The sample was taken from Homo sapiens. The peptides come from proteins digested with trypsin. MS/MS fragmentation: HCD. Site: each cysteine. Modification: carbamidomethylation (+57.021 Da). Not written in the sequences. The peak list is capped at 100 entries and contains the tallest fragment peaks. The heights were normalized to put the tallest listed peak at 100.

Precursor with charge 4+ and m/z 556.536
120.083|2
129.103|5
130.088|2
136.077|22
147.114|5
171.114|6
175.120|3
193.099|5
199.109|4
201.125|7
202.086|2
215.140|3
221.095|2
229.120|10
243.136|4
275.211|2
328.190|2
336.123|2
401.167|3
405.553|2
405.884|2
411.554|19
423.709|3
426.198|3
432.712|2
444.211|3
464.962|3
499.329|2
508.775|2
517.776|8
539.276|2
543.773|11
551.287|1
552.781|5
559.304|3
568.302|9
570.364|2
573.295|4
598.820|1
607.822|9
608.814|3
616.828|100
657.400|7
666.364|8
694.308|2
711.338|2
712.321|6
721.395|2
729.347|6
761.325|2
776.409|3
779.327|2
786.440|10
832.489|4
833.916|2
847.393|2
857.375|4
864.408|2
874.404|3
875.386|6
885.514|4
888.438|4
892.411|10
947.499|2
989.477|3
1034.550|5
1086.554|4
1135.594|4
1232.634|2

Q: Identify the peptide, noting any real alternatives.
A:
1. LESNLDGYVPTSDSQRWKK - almost certain, 99%

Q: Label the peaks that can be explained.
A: y1-H2O (129.103) | y1-NH3 (130.088) | imm Y (136.077) | y1 (147.114) | PT-CO internal (171.114) | GY-CO internal (193.099) | PT internal (199.109) | LD-CO internal (201.125) | SN internal (202.086) | a2 (215.140) | GY internal (221.095) | LD internal (229.120) | b2 (243.136) | y2 (275.211) | DGY internal (336.123) | PTSD internal (401.167) | y10+++ (411.554) | b4-H2O (426.198) | b4 (444.211) | y8-H2O++ (508.775) | y8++ (517.776) | y9-H2O++ (559.304) | y9++ (568.302) | y10-H2O++ (607.822) | y10++ (616.828) | y11++ (666.364) | b7-H2O (711.338) | b7-NH3 (712.321) | b7 (729.347) | y13++ (776.409) | y6 (832.489) | y14++ (833.916) | b8-H2O (874.404) | b8-NH3 (875.386) | b8 (892.411) | y7 (947.499) | y8 (1034.550) | y9 (1135.594) | y10 (1232.634)